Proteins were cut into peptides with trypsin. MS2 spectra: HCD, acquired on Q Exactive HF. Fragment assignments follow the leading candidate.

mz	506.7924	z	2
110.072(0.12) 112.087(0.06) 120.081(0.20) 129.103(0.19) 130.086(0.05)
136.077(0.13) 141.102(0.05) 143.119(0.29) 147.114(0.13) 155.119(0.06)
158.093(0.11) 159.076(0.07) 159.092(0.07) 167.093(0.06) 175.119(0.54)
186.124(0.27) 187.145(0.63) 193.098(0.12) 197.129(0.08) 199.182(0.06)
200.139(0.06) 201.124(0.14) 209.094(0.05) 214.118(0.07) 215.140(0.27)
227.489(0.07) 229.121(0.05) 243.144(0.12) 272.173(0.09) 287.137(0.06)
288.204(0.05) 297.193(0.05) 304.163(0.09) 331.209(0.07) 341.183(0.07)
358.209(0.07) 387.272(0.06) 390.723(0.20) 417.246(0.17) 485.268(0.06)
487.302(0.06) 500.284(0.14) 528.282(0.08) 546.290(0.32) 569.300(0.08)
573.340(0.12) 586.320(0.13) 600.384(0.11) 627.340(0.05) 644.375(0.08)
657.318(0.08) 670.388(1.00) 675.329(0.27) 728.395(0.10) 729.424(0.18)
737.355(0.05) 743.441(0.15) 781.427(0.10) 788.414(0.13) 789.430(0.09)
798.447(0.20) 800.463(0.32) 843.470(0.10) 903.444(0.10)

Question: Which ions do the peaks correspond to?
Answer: y1 at 175.119, y2 at 288.204, y3 at 387.272, y5 at 573.340, y6 at 670.388, y7 at 798.447, b2 at 215.140, y1-NH3 at 158.093, y7-NH3 at 781.427, y7-H2O++ at 390.723, b2-H2O at 197.129, a2 at 187.145, R-NH3 immonium at 112.087

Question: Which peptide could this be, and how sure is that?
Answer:
#1 TLQPGEVLR, confident

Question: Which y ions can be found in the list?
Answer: y1, y2, y3, y5, y6 and y7.

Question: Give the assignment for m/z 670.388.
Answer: Peak at m/z 670.388, assigned y6: the last 6 residues (PGEVLR), charge 1+.

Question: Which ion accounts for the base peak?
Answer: m/z 670.388 = y6; the last 6 residues (PGEVLR), charge 1+.